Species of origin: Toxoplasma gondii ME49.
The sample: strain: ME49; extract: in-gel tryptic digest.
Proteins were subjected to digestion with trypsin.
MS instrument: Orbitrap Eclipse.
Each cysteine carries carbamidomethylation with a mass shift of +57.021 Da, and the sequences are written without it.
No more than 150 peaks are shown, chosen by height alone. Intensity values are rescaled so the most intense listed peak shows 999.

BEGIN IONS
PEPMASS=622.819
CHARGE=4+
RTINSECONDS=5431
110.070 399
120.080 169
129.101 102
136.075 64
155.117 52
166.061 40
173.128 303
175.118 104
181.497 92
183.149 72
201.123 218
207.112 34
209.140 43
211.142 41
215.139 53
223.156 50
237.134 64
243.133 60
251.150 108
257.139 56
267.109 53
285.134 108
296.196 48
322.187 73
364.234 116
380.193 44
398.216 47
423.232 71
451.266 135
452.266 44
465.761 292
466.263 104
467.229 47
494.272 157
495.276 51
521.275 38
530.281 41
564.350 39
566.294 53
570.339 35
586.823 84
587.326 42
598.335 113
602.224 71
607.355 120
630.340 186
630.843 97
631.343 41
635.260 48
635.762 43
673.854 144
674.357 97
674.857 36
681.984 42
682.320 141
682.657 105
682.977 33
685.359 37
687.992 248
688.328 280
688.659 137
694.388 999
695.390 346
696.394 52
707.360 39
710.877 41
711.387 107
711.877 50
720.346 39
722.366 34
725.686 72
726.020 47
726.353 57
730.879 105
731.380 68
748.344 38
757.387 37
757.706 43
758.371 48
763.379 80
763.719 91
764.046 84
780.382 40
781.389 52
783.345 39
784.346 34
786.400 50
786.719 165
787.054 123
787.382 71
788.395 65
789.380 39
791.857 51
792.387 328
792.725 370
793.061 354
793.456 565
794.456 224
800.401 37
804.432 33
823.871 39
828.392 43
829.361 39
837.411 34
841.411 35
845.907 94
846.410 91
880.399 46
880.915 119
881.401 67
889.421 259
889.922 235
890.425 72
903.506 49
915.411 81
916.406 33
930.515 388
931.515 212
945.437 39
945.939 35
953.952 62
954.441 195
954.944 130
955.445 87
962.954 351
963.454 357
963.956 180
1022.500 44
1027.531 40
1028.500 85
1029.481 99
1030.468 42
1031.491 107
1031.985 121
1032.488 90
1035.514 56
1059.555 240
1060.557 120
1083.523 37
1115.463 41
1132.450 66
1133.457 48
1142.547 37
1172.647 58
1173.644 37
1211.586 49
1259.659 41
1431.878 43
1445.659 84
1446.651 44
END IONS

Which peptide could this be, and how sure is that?
LSLLHFSDDNSSLEHVSLATFR
Match probability: 0.99

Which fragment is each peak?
{"110.070": "immonium H", "120.080": "immonium F", "173.128": "a2+", "175.118": "y1+", "201.123": "b2+", "209.140": "int HV-CO", "215.139": "int LE-CO", "223.156": "int LH-CO", "237.134": "int HV", "243.133": "int LE", "251.150": "int LH", "257.139": "int HF-CO", "267.109": "int EH", "285.134": "int HF", "296.196": "b3-H2O+", "322.187": "y2+", "364.234": "int LLH", "380.193": "int LEH", "398.216": "int LHF", "423.232": "y3+", "451.266": "int SLLH", "452.266": "int SLLH M+1", "465.761": "y8++", "466.263": "y8++ M+1", "494.272": "y4+", "495.276": "y4+ M+1", "521.275": "y9-H2O++", "530.281": "y9++", "564.350": "b5+", "586.823": "y10++", "587.326": "y10++ M+1", "607.355": "y5+", "630.340": "y11++", "630.843": "y11++ M+1", "631.343": "y11++ M+2", "673.854": "y12++", "674.357": "y12++ M+1", "674.857": "y12++ M+2", "687.992": "y18+++", "688.328": "y18+++ M+1", "688.659": "y18+++ M+2", "694.388": "y6+", "695.390": "y6+ M+1", "696.394": "y6+ M+2", "722.366": "y13-NH3++", "725.686": "y19+++", "726.020": "y19+++ M+1", "726.353": "y19+++ M+2", "730.879": "y13++", "731.380": "y13++ M+1", "763.379": "y20+++", "763.719": "y20+++ M+1", "788.395": "y14++", "792.387": "y21+++", "792.725": "y21+++ M+1", "793.061": "y21+++ M+2", "793.456": "y7+", "794.456": "y7+ M+1", "845.907": "y15++", "846.410": "y15++ M+1", "880.915": "y16-NH3++", "889.421": "y16++", "889.922": "y16++ M+1", "890.425": "y16++ M+2", "930.515": "y8+", "931.515": "y8+ M+1", "953.952": "y17-H2O++", "954.441": "y17-NH3++", "954.944": "y17-NH3++ M+1", "955.445": "y17-NH3++ M+2", "962.954": "y17++", "963.454": "y17++ M+1", "963.956": "y17++ M+2", "1028.500": "b9+", "1031.491": "y18++", "1031.985": "y18++ M+1", "1032.488": "y18++ M+2", "1059.555": "y9+", "1060.557": "y9+ M+1", "1142.547": "b10+", "1172.647": "y10+", "1173.644": "y10+ M+1"}

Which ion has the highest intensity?
mz=694.388; ion=y6+; description=the last 6 residues (SLATFR), charge 1+